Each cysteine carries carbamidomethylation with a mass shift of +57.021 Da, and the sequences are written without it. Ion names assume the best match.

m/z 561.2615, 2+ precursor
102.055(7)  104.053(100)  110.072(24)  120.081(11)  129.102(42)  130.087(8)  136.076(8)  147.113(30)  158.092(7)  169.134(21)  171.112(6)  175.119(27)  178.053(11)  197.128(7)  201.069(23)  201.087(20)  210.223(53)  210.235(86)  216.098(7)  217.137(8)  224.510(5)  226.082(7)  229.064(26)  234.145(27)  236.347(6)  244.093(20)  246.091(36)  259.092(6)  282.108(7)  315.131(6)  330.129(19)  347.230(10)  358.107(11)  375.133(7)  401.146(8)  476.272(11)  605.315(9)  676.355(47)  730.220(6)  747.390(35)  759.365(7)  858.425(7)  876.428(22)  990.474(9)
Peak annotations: 147.113 = y1, 234.145 = y2, 347.230 = y3, 476.272 = y4, 605.315 = y5, 676.355 = y6, 747.390 = y7, 876.428 = y8, 990.474 = y9, 246.091 = b2, 375.133 = b3, 129.102 = y1-H2O, 130.087 = y1-NH3, 858.425 = y8-H2O, 229.064 = b2-NH3, 358.107 = b3-NH3, 201.087 = int(EA), 216.098 = int(NE-CO), 226.082 = int(NE-H2O), 244.093 = int(NE), 259.092 = int(EE), 315.131 = int(NEA), 330.129 = int(AEE), 102.055 = imm. E, 104.053 = imm. M
Candidate: MNEAAEELSK (confidence 99%)
Mods: none | Chemical formula: C45H76N12O19S

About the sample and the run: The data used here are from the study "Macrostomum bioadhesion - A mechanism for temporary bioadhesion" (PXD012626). Biological source: Macrostomum lignano. Experimental condition: strain: DV1; material: tail tissue; extract: deglycosylated. Enzyme used for proteolysis: trypsin. Instrument: Q Exactive (fragmentation by HCD).